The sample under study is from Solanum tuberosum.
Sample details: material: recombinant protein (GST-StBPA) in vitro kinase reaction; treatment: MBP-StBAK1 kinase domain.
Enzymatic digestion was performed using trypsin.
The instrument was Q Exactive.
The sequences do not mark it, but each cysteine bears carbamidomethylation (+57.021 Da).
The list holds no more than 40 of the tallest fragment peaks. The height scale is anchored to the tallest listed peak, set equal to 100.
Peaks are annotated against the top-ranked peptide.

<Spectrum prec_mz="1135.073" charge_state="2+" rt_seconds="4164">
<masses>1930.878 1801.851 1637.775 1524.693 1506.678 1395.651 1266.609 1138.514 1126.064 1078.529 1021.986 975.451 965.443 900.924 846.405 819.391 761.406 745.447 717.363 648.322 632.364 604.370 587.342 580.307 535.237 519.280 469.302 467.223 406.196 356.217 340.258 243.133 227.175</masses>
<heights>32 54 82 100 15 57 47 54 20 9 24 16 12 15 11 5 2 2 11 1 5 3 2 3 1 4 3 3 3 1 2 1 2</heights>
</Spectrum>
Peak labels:
mz,ion
467.223,y3 +YER
580.307,y4 +L
717.363,y5 +H
846.405,y6 +E
975.451,y7 +E
1138.514,y8 +Y
1266.609,y9 +K
1395.651,y10 +E
1524.693,y11 +E
1637.775,y12 +L
819.391,y12^2+
900.924,y13^2+ +Y
965.443,y14^2+ +E
1021.986,y15^2+ +L
1078.529,y16^2+ +L
227.175,b2 +LL
340.258,b3 +L
469.302,b4 +E
632.364,b5 +Y
745.447,b6 +L
1506.678,y11-H2O
604.370,a5
1126.064,prec-H2O^2+
243.133,int. LE
356.217,int. LLE
406.196,int. LEY
519.280,int. LLEY
535.237,int. EYLE
Assignment: LLLEYLEEKYEEHLYER, probability 99%
PTMs: none | Molecular formula: C105H157N23O33 | Share of listed intensity explained: 85% | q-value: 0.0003 | Taxon: Schistosoma japonicum | Measured neutral mass: 2268.131 Da | Stretches of unproven order: Y15-R17